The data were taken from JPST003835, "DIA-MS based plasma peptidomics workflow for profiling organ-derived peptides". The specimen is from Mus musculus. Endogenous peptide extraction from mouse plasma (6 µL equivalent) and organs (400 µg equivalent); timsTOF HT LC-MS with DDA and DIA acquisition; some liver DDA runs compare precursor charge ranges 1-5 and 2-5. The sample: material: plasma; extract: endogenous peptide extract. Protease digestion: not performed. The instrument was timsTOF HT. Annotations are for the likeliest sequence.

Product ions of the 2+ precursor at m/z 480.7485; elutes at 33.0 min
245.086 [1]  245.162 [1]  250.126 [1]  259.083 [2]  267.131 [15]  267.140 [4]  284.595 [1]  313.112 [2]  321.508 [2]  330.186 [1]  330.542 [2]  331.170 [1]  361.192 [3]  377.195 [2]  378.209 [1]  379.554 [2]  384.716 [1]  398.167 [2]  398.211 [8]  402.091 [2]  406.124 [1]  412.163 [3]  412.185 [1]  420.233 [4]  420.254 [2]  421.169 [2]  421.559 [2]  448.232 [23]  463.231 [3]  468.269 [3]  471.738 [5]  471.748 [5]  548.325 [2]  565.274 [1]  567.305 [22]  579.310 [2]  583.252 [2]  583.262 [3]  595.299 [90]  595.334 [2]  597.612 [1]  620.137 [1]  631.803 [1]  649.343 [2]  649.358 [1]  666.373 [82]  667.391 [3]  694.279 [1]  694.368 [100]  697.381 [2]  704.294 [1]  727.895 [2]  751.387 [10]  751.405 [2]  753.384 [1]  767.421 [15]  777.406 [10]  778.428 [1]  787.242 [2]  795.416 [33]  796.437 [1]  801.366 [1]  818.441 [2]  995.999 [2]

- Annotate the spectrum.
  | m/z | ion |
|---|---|
| 267.131 | y2 |
| 377.195 | b3 |
| 398.211 | b7^2 |
| 420.233 | a4 |
| 448.232 | b4 |
| 471.748 | prec-H2O^2 |
| 567.305 | a5 |
| 595.299 | b5 |
| 666.373 | a6 |
| 694.368 | b6 |
| 767.421 | a7 |
| 777.406 | b7-H2O |
| 795.416 | b7 |

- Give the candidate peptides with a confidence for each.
  RGYAFVTF 98%

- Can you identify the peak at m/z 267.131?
  The peak at m/z 267.131 belongs to y2, i.e. the last 2 residues (TF), charge 1+.

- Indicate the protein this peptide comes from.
  Heterogeneous nuclear ribonucleoprotein Q (Syncrip, Q7TMK9), residues 203 to 210; the same sequence is also encoded elsewhere (other genes: 1).

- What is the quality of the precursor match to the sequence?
  The theoretical value, m/z 480.7505, yields a relative error of -4.2 ppm.